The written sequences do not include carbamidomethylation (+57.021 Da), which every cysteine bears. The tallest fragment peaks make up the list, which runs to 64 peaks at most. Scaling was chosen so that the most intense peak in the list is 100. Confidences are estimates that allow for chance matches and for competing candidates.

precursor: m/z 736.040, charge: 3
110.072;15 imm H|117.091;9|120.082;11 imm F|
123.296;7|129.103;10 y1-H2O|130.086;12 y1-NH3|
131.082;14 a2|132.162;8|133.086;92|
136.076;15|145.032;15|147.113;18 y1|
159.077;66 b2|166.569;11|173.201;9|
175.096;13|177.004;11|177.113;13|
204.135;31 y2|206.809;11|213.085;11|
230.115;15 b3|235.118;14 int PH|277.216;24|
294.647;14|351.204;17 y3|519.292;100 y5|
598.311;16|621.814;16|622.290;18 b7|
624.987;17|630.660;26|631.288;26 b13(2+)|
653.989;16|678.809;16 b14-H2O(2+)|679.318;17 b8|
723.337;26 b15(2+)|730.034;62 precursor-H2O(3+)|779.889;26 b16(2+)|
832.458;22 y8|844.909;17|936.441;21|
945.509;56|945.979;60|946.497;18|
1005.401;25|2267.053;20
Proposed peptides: {"SAASPHAGQESHTLALEPAFGK": "90%"}
Matched intensity: 49%; Cleavages seen: 12 of 21; From protein: T-complex protein 10A homolog 1 (TCP10L, Q8TDR4); Position in protein: 107-128; Species: Homo sapiens

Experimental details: Species sampled: Homo sapiens. Protease for the digest: trypsin. The method of fragmentation was HCD.